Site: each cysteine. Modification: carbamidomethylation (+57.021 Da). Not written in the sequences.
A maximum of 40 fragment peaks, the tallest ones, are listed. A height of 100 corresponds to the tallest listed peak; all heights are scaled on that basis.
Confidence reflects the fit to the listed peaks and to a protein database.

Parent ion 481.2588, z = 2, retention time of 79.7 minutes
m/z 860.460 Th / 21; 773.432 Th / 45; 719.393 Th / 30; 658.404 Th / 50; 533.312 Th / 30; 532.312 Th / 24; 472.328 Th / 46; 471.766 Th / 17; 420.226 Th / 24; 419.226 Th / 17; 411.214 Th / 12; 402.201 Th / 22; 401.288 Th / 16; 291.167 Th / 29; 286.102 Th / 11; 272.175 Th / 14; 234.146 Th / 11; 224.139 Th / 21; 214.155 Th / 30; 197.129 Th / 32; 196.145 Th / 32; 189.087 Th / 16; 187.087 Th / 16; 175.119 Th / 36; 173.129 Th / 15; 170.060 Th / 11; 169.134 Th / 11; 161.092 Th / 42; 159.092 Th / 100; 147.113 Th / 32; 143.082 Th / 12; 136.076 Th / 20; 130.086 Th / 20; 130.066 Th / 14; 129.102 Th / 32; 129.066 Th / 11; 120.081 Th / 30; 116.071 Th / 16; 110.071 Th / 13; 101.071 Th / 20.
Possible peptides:
#1 TSDWALLR	0.99
Modified residues: none | Precursor error: +0.2 ppm | Cleavages seen: 6 of 7 | Residues whose order the peaks leave open: none
Matched peaks:
| m/z | ion |
|---|---|
| 159.092 | W immonium |
| 161.092 | a2 |
| 175.119 | y1 |
| 189.087 | b2 |
| 286.102 | b3-H2O |
| 401.288 | y3 |
| 472.328 | y4 |
| 658.404 | y5 |
| 773.432 | y6 |
| 860.460 | y7 |

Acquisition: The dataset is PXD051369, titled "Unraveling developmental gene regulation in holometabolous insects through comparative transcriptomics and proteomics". Sample species: Bombyx mori. Experimental condition: material: whole animal; time: egg, freshly laid (white); stage: egg. Digestion of the proteins employed trypsin. How were the spectra acquired? On Orbitrap Exploris 480, using HCD.